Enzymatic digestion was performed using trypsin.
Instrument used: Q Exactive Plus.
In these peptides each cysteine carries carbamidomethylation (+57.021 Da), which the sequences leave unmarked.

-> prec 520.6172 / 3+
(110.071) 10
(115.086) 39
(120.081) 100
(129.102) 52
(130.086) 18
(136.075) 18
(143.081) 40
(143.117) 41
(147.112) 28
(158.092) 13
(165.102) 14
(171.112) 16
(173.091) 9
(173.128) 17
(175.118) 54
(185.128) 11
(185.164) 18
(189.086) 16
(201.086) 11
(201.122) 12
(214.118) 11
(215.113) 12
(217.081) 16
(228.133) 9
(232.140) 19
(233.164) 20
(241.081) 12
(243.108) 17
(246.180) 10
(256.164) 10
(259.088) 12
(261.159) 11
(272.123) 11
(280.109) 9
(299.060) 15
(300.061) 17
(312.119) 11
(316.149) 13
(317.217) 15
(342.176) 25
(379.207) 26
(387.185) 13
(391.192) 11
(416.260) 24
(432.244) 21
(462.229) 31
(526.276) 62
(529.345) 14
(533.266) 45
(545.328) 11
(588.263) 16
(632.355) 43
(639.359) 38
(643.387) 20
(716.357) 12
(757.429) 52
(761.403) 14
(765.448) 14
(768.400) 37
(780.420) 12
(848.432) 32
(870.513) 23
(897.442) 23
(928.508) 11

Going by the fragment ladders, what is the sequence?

Precursor m/z 520.6172 at 3+ works out to 1558.830 Da neutral mass.

Series: y; read from: C-terminus; start: water plus a proton (19.018):
y1 147.112: +128.094 = K
y2 246.180: +99.068 = V
y3 317.217: +71.037 = A
y4 432.244: +115.027 = D
y5 545.328: +113.084 = L/I
y6 632.355: +87.027 = S
y7 761.403: +129.048 = E
y8 848.432: +87.029 = S
Taking the last y ion from MH+ leaves 711.41 = a gap, not read here

The b ions, taken from the N-terminus, build up from a proton (1.007):
b2 214.118: +213.111 = tentatively G + R, or N + V, order unknown
b3 342.176: +128.058 = Q

Joining the ladders at b 342.176 and y 848.432: 370.24 = a gap, not read here

So far the sequence reads [213.111 Da]Q[370.24 Da]SESLDAVK, with masses in place of the unread parts. I and L are not distinguished.

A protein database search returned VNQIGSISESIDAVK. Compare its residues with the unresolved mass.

213.111 = VN (calculated 213.111)
370.24 = IGSI (calculated 370.222)
Total: 1558.820 Da calculated, 1558.830 Da from the precursor.

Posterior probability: 90%
Fragment matches: y(1) (147.112) | y(2) (246.180) | y(3) (317.217) | y(4) (432.244) | y(5) (545.328) | y(6) (632.355) | y(7) (761.403) | y(8) (848.432) | b(2) (214.118) | b(3) (342.176) | y(1)-H2O (129.102) | y(1)-NH3 (130.086) | precursor^2 (780.420)